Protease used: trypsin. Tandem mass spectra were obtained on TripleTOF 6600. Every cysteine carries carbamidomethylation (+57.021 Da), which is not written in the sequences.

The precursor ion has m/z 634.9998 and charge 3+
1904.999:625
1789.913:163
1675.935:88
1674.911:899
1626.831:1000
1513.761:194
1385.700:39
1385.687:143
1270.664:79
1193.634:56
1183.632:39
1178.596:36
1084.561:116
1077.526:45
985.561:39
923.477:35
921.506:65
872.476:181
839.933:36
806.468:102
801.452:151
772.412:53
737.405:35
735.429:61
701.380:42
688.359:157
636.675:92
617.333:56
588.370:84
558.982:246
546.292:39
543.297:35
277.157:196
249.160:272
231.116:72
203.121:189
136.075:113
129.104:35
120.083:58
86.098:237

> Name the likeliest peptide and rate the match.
{"LYIQDSVYDAFAEKLK": "99%"}

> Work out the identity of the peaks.
y14 1626.831, a2 249.160, imm L/I 86.098, b2 277.157, y13 1513.761, y15 1789.913, y9 1084.561, imm Y 136.075, y7 806.468, y5 588.370, y11 1270.664, y8 921.506, y6 735.429, imm F 120.083, y10 1183.632, y12 1385.700

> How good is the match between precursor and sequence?
The computed m/z is 634.9998; the error is therefore 0.0 ppm.

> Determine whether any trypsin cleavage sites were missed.
Missed sites: 1, after K14.